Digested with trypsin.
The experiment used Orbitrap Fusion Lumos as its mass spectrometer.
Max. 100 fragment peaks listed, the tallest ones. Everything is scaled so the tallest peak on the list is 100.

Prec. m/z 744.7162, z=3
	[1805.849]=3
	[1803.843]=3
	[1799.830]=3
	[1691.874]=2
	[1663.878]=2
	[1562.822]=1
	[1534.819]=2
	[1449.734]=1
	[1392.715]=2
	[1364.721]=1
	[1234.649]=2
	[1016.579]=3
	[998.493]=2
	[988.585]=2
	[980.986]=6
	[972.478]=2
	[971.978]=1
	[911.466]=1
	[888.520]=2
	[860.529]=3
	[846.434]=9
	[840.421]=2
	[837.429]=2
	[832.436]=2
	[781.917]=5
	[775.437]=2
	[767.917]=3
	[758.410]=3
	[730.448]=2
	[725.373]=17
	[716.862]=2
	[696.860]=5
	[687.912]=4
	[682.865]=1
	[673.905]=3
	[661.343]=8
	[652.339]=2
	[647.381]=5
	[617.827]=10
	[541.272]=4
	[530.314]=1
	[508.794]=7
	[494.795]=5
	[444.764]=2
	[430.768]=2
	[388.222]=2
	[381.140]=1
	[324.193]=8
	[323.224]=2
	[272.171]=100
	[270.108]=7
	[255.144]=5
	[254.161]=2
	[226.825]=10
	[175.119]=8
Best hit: (tmtpro)-RADQIQW(diox)SAGIEPGDPR
P(correct): 90%
Not ruled out: nothing close
Modified residues: a TMTpro tag on the N-terminus and dioxidation on W7
Chemical formula: C89[13C]7H151N27[15N]2O32
Monoisotopic mass: 2231.1255 Da
Precursor mass error: +0.5 ppm
Bond coverage: 12 of 16
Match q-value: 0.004
Precursor neutral mass: 2231.127 Da
Stretches of unproven order: R1-D3, P13-D15
Assignments: 175.119 is y1, 254.161 is y2-H2O, 255.144 is y2-NH3, 270.108 is int. PGD, 272.171 is y2, 324.193 is b3++, 388.222 is b4++, 444.764 is b5++, 508.794 is b6++, 541.272 is y5, 617.827 is b7++, 647.381 is b3, 652.339 is b8-H2O++, 661.343 is b8++, 696.860 is b9++, 716.862 is b10-NH3++, 725.373 is b10++, 758.410 is b4-NH3, 775.437 is b4, 781.917 is b11++, 837.429 is b12-H2O++, 840.421 is y8, 846.434 is b12++, 860.529 is a5, 888.520 is b5, 971.978 is b15-H2O++, 972.478 is b15-NH3++, 980.986 is b15++, 988.585 is a6, 998.493 is y10, 1016.579 is b6, 1234.649 is b7, 1364.721 is a9, 1392.715 is b9, 1449.734 is b10, 1534.819 is a11, 1562.822 is b11, 1663.878 is a12, 1691.874 is b12